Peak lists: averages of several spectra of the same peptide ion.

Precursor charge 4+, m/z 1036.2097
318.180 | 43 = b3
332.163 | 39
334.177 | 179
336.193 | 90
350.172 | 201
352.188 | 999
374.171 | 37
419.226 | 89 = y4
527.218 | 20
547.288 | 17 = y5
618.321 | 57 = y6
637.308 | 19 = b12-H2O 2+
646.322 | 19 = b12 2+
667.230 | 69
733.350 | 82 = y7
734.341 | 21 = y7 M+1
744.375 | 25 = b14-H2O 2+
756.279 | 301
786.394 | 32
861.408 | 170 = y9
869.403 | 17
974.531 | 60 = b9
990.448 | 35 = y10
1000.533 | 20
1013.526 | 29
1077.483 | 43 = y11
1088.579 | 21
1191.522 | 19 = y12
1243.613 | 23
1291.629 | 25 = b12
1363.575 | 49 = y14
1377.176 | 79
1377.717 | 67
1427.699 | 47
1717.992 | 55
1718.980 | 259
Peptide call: LGFKGETQIN(+0.98)SDLTGYGQWEYN(+0.98)FQGN(+0.98)NSEGADAQTGNK 65%; or LGFKGETQIN(+0.98)SDLTGYGQWEYN(+0.98)FQGNN(+0.98)SEGADAQTGNK 15%
Same sequence; the site is what is uncertain.
Protein match: Outer membrane porin F (ompF, P02931)

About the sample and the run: This one is from Escherichia coli. Peptide fragmentation: HCD.